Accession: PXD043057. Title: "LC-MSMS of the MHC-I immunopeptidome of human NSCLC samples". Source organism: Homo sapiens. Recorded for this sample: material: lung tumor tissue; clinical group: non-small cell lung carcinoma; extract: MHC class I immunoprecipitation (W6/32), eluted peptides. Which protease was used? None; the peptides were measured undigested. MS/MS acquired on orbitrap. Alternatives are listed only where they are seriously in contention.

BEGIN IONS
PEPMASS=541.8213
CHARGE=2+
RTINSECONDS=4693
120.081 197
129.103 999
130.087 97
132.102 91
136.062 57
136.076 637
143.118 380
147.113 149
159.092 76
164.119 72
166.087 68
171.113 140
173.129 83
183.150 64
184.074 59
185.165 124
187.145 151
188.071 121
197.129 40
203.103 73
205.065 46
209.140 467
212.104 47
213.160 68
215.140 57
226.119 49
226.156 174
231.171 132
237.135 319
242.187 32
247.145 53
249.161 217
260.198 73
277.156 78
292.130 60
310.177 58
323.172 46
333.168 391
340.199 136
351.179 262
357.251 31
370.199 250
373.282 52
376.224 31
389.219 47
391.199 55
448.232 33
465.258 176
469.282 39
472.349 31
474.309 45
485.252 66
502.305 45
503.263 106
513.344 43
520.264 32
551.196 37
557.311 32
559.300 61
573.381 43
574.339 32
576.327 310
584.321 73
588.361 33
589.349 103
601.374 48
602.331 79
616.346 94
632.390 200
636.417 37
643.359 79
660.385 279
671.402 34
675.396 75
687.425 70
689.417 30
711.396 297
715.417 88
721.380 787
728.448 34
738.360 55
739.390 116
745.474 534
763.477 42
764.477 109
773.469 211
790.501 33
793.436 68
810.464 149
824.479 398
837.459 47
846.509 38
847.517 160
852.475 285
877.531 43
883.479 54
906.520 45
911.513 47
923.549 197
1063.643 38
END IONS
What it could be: {"HVNPKYIVL": "99%"}
PTMs: none | Chemical formula: C52H83N13O12 | Calculated monoisotopic mass: 1081.6284 Da | Precursor error: -0.3 ppm | Share of listed intensity explained: 41% | Backbone bonds with an ion: 7 of 8 | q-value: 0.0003 | Order taken from the database: H1-V2
Assigned peaks:
y(1) 132.102
Y immonium 136.076
a(2) 209.140
y(2)-H2O 213.160
y(2) 231.171
b(2) 237.135
b(3)-H2O 333.168
internal-NPK 340.199
b(3) 351.179
b(6)++ 370.199
internal-YIV 376.224
internal-PKY 389.219
b(4) 448.232
internal-PKYI 502.305
internal-NPKY 503.263
b(5)-NH3 559.300
b(5) 576.327
internal-PKYIV 601.374
a(6) 711.396
b(6)-H2O 721.380
b(6) 739.390
a(7) 824.479
y(7) 846.509
b(7) 852.475